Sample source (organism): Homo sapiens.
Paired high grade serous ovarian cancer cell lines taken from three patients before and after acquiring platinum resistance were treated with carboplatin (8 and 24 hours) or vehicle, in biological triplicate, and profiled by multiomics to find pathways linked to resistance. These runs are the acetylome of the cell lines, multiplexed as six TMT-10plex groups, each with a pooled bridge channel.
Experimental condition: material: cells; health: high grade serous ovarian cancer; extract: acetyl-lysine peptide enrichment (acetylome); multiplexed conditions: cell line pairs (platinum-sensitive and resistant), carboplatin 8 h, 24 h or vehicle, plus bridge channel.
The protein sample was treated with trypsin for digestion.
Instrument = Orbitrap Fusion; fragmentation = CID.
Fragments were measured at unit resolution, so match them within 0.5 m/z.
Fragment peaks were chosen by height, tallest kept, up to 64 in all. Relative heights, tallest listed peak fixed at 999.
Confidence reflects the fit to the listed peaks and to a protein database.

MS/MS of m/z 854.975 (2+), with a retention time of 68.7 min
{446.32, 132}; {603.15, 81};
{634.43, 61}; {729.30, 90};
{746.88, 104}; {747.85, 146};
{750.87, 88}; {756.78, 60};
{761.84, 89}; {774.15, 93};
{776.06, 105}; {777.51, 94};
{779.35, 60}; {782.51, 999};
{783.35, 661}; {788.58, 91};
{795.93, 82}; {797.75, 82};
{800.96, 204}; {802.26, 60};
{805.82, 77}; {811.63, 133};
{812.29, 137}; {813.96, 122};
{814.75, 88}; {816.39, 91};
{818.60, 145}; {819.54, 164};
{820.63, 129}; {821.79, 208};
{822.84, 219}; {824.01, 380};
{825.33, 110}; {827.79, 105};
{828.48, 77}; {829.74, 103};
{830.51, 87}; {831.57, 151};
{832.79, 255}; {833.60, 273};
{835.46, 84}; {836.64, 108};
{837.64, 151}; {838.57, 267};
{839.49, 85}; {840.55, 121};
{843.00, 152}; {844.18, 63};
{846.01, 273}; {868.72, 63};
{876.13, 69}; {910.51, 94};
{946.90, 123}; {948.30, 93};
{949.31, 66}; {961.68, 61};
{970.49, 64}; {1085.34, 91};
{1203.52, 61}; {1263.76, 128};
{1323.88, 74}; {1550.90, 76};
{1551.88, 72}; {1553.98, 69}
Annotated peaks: 446.32 y3, 634.43 b4, 846.01 precursor-H2O^2, 961.68 y8, 1263.76 b10, 1323.88 y11
Best candidate: [+229.1629]-GVTFNVTTVDTK[+42.0106]R, 90%
Mods: a TMT 6/10/11-plex tag on the N-terminus and acetylation on K12
Monoisotopic mass: 1707.9358 Da
Protein: Chloride intracellular channel protein 1 (CLIC1, O00299)
Measured neutral mass: 1707.935 Da
Order not shown by the fragments: G1-V2, T3-F4, V6-D10, T11-R13